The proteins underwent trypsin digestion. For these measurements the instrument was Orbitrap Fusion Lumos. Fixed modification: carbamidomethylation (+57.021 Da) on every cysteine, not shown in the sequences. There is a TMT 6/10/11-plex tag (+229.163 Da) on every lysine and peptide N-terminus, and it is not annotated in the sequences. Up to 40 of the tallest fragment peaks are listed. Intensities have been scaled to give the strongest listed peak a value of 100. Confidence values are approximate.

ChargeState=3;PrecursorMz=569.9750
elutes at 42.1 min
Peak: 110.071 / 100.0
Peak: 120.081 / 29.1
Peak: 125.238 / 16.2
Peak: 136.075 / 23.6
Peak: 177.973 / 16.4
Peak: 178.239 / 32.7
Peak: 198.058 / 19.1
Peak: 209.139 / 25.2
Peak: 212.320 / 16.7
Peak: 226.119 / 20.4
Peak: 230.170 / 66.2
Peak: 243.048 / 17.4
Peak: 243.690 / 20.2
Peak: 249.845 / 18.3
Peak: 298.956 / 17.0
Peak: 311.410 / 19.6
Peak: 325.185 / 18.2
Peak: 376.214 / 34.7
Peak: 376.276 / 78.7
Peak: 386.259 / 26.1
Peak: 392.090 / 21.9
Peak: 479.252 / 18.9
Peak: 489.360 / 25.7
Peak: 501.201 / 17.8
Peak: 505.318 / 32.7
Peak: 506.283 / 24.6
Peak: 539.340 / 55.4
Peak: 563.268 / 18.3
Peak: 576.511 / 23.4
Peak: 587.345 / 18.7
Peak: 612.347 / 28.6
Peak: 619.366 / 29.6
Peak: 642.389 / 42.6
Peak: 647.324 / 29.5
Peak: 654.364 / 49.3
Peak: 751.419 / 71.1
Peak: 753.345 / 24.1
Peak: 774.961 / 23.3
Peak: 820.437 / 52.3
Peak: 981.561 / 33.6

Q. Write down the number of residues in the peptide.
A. Its length is 10 residues.

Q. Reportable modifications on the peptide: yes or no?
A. No reportable modification.

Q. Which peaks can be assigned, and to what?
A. 376.276 -> y1 +K | 539.340 -> y2 +Y | 654.364 -> y3 +D | 751.419 -> y4 +P | 376.214 -> y4(2+) | 506.283 -> b2 +EF | 619.366 -> b3 +I | 820.437 -> b5 +SN | 479.252 -> b6(2+) +H | 110.071 -> Imm-H | 120.081 -> Imm-F | 136.075 -> Imm-Y | 230.170 -> whole tag

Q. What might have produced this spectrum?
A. EFISNHPDYK (confident, 99%)

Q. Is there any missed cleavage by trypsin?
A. Missed cleavages: none.

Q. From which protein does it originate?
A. Glutamate--cysteine ligase (GCLC, A0ABI7ZAQ6), residues 585 to 594.

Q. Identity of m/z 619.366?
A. Identity of m/z 619.366: b3 - the first 3 residues (EFI), charge 1+.

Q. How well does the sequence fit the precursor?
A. The theoretical value, m/z 569.9751, yields a relative error of -0.1 ppm.